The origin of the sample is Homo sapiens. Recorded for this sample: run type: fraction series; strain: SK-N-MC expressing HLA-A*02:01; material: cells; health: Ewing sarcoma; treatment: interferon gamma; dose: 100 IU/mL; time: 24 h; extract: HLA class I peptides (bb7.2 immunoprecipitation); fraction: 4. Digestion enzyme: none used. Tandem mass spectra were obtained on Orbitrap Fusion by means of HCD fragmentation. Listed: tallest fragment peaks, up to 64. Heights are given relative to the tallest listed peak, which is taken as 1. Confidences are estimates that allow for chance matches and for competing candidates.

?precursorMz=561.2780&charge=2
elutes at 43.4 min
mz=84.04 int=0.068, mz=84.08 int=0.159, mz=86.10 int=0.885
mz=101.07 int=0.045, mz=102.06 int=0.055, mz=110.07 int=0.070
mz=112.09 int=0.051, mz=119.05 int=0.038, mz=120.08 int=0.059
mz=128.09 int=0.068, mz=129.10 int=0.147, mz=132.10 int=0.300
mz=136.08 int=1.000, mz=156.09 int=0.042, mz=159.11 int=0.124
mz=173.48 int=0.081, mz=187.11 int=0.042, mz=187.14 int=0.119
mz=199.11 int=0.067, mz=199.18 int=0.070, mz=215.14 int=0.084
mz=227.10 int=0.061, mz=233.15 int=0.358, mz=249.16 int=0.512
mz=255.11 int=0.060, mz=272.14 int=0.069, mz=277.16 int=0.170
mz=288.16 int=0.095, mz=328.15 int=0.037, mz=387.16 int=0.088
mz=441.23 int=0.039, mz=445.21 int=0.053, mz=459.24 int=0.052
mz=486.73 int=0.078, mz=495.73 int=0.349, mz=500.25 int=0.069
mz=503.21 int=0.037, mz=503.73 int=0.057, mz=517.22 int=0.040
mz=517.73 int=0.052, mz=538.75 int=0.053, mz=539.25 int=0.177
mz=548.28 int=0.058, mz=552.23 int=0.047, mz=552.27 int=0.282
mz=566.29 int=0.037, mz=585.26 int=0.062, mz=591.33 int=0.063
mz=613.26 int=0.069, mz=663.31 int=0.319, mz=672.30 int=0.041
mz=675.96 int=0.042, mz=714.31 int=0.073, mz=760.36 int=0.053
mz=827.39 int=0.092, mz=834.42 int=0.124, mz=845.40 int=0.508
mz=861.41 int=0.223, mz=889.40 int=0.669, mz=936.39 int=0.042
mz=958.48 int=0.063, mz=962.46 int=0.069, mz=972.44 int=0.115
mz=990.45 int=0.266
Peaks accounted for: {"132.10": "y1 +I", "233.15": "y2 +T", "459.24": "y4 +PE", "845.40": "y7 +DRD", "958.48": "y8 +I", "277.16": "b2 +YI", "548.28": "b4 +DR", "663.31": "b5 +D", "760.36": "b6 +P", "889.40": "b7 +E", "445.21": "b7^2+", "990.45": "b8 +T", "495.73": "b8^2+", "215.14": "y2-H2O", "441.23": "y4-H2O", "827.39": "y7-H2O", "972.44": "b8-H2O", "486.73": "b8-H2O^2+", "249.16": "a2", "861.41": "a7", "962.46": "a8", "552.27": "parent-H2O^2+", "199.11": "internal PE-CO", "227.10": "internal PE", "272.14": "internal DR", "328.15": "internal PET", "387.16": "internal DRD", "500.25": "internal IDRD", "84.04": "immonium E-H2O", "86.10": "immonium L/I", "102.06": "immonium E", "112.09": "immonium R-NH3", "136.08": "immonium Y"}
Putative peptide: YIDRDPETI 99%
Mods: none
Molecular formula: C49H76N12O18
Error: +1.2 ppm
Matched intensity: 76%
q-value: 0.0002
Source protein: DNA/RNA-binding protein KIN17 (KIN, O60870)
Location: 141-149
Protein's organism: Homo sapiens
Measured neutral mass: 1120.541 Da
Order taken from the database: D3-R4